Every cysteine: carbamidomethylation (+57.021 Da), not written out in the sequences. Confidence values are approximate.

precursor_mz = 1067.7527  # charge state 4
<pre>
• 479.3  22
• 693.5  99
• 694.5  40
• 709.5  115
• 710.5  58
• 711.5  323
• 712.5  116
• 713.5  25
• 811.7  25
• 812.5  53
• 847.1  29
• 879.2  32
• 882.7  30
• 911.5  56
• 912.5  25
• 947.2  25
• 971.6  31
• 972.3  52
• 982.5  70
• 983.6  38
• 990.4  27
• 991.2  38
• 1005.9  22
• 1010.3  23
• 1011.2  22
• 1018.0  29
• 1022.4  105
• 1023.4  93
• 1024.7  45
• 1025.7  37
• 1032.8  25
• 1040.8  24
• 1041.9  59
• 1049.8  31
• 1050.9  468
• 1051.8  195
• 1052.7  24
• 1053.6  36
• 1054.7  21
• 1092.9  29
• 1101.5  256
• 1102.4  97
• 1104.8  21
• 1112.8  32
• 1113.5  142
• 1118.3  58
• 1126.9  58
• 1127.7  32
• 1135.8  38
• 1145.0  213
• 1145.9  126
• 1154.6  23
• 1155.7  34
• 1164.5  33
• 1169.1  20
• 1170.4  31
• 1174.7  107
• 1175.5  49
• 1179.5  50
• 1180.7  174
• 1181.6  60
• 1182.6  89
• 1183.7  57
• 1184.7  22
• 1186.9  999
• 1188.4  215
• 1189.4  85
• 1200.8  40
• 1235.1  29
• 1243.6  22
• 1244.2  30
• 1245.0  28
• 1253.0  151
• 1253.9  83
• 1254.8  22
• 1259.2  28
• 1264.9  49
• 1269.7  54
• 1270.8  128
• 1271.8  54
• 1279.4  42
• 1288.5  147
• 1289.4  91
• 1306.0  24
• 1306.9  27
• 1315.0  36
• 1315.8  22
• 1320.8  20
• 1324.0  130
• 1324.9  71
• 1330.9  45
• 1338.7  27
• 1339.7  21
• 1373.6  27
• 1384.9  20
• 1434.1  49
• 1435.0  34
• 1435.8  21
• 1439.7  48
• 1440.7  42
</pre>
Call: unassigned

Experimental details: The sample comes from Chlamydomonas reinhardtii. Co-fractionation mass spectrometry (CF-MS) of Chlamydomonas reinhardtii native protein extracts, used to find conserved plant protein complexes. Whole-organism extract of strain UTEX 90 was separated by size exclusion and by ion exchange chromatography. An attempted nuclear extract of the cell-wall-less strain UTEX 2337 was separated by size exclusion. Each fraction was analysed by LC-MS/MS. Conditions of this sample: run type: fraction series; strain: UTEX 2337 (cell wall-less); material: whole cells; extract: nuclear extract (CelLytic PN kit); method: size exclusion fractionation (BioSep-SEC-s4000), Orbitrap Fusion; fraction: 27. Peptides were generated by digestion with trypsin. Fragment masses are of low resolution, good to about 0.5 m/z.